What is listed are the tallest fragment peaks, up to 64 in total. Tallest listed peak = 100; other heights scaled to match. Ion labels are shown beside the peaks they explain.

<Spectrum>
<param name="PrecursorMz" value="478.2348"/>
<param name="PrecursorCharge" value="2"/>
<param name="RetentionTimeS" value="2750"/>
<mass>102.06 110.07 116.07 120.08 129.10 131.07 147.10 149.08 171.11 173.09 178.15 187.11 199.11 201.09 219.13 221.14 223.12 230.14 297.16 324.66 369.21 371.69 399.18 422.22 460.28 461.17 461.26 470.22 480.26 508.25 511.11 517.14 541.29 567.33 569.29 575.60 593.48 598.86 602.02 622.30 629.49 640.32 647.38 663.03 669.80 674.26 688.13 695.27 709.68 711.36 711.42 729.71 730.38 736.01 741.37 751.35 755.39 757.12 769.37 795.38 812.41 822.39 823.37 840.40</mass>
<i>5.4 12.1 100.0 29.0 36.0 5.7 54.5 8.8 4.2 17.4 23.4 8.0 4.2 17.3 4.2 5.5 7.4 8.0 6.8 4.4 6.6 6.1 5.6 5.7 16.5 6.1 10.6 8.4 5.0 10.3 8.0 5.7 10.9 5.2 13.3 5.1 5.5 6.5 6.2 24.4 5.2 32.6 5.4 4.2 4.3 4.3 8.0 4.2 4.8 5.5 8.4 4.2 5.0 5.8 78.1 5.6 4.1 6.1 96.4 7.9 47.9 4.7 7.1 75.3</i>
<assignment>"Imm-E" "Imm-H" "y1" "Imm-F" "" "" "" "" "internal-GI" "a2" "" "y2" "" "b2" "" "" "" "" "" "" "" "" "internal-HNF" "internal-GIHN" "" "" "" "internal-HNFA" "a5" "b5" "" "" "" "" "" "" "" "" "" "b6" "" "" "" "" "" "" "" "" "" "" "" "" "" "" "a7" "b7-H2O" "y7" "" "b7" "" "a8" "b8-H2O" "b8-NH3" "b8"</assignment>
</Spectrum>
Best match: AEGIHNFAP
Certainty: 0.99
Alternatives: -
PTMs: none; Explained intensity: 59%; Bond coverage: 5 of 8; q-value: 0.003; Organism: Homo sapiens; Measured neutral mass: 954.455 Da

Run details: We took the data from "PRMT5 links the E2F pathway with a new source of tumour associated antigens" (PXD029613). Sample origin: Homo sapiens. Sample details: strain: HCT116; material: colon cancer cells. No protease step here; the peptides were measured undigested. Analysis was carried out on Orbitrap Fusion Lumos.